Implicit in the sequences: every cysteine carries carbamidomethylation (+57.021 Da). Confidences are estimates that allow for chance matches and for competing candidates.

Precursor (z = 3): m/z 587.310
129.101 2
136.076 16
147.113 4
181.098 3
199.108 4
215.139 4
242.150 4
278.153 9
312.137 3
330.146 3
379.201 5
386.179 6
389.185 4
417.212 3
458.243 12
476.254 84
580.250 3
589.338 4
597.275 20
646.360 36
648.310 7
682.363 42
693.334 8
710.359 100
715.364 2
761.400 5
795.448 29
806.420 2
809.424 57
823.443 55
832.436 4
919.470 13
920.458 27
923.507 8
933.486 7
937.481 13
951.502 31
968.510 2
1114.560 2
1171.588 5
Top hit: NDRPGGLLQYGIPTMK (prob. 99%)
Modified residues: none; Molecular formula: C77H126N22O23S; Share of listed intensity explained: 95%; Bonds covered: 11 of 15; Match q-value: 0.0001; Measured neutral mass: 1758.908 Da; Order not shown by the fragments: N1-R3, P4-G6
Peaks accounted for: y_1-H2O+ = 129.101 | immonium Y = 136.076 | y_1+ = 147.113 | y_3-H2O++ = 181.098 | PT internal = 199.108 | LQ internal = 242.150 | y_2+ = 278.153 | PTM-H2O internal = 312.137 | PTM internal = 330.146 | y_3+ = 379.201 | b_3+ = 386.179 | y_4-H2O+ = 458.243 | y_4+ = 476.254 | b_6-NH3+ = 580.250 | y_5+ = 589.338 | b_6+ = 597.275 | y_6+ = 646.360 | b_13-H2O++ = 682.363 | b_7-NH3+ = 693.334 | b_7+ = 710.359 | a_8+ = 795.448 | b_8-NH3+ = 806.420 | y_7+ = 809.424 | b_8+ = 823.443 | y_8-H2O+ = 919.470 | y_8-NH3+ = 920.458 | a_9+ = 923.507 | b_9-H2O+ = 933.486 | y_8+ = 937.481 | b_9+ = 951.502 | b_10+ = 1114.560 | b_11+ = 1171.588

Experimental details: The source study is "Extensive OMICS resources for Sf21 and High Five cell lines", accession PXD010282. Organisms in this study: Spodoptera frugiperda and Trichoplusia ni. Recorded for this sample: strain: High Five; material: cells; extract: tryptic peptides, high pH reversed-phase prefractionated; method: MaxQuant Andromeda peak list, HCD FTMS. The peptides come from proteins digested with trypsin. These are deconvoluted peaks, so an ion of higher charge, the precursor included, can appear at its 1+ m/z.